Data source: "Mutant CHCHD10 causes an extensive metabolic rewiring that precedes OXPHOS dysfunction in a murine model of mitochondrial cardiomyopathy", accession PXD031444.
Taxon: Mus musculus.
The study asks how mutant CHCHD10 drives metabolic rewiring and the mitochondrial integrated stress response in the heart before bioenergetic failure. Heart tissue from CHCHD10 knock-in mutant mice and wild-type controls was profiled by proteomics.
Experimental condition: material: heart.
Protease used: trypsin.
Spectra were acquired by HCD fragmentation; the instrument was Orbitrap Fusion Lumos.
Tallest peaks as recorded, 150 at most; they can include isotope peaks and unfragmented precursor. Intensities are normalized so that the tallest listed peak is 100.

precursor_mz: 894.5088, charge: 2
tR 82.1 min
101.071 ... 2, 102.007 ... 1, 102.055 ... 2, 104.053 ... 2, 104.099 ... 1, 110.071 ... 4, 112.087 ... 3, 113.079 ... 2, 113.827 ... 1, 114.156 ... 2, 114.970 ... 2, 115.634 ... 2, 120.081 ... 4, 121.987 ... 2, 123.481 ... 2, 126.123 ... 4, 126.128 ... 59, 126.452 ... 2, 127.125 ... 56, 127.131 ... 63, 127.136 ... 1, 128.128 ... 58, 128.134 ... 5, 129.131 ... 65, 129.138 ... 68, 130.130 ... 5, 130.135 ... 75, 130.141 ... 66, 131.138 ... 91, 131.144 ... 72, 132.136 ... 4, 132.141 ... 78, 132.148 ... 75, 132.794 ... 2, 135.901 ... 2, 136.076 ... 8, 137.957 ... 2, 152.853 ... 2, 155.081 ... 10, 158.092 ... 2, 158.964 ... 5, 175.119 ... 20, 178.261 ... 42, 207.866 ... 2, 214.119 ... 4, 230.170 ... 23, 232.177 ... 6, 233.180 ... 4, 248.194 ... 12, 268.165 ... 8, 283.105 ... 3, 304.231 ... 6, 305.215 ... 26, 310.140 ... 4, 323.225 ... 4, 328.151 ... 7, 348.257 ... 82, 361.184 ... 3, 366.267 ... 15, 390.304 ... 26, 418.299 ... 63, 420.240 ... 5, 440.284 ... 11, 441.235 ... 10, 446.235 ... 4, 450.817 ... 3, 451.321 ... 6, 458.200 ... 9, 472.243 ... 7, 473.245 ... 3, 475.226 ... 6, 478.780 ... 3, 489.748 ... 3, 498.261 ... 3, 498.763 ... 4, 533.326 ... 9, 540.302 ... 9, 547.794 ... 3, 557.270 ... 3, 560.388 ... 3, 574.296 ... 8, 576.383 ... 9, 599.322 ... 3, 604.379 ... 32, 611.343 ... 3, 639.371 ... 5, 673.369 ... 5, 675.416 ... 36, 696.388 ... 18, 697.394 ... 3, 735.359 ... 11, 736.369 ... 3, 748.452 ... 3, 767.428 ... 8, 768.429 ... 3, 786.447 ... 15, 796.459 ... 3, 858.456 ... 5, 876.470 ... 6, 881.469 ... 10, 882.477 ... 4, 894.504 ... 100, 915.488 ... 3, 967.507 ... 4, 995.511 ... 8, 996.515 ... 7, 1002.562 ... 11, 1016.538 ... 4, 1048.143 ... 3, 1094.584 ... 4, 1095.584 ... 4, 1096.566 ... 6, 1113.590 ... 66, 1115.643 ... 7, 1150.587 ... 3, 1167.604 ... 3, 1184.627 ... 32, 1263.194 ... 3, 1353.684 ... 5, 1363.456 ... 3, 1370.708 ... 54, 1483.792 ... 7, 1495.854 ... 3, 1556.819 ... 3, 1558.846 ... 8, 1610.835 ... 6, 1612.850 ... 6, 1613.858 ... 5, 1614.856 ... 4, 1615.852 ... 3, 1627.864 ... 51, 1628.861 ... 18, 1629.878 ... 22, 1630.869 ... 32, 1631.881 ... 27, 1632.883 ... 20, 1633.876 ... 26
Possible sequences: {"(+304.21)-LWAPTELVVNGER": "90%"}
Chemical formula: C75[13C]7H131N19[15N]2O23
Precursor error: +7.2 ppm
Bonds covered: 11 of 12
Stretches of unproven order: G11-E12
Ions assigned: E immonium at 102.055; R-NH3 immonium at 112.087; reporter ion at 126.123; reporter ion at 126.128; reporter ion at 127.125; reporter ion at 127.131; reporter ion at 127.136; reporter ion at 128.128; reporter ion at 128.134; reporter ion at 129.131; reporter ion at 129.138; reporter ion at 130.130; reporter ion at 130.135; reporter ion at 130.141; reporter ion at 131.138; reporter ion at 131.144; reporter ion at 132.136; reporter ion at 132.141; reporter ion at 132.148; y1-NH3 at 158.092; y1 at 175.119; tag ion at 305.215; int(PTE-H2O) at 310.140; int(PTE) at 328.151; y3 at 361.184; a1 at 390.304; b1 at 418.299; int(PTEL) at 441.235; y4-NH3 at 458.200; y4 at 475.226; int(PTELV) at 540.302; y5-NH3 at 557.270; y5 at 574.296; a2 at 576.383; b2 at 604.379; int(PTELVV) at 639.371; y6 at 673.369; b3 at 675.416; y7 at 786.447; prec^2+ at 894.504; y8 at 915.488; b6 at 1002.562; y9 at 1016.538; y10-NH3 at 1096.566; y10 at 1113.590; b7 at 1115.643; y11-NH3 at 1167.604; y11 at 1184.627; y12-NH3 at 1353.684; y12 at 1370.708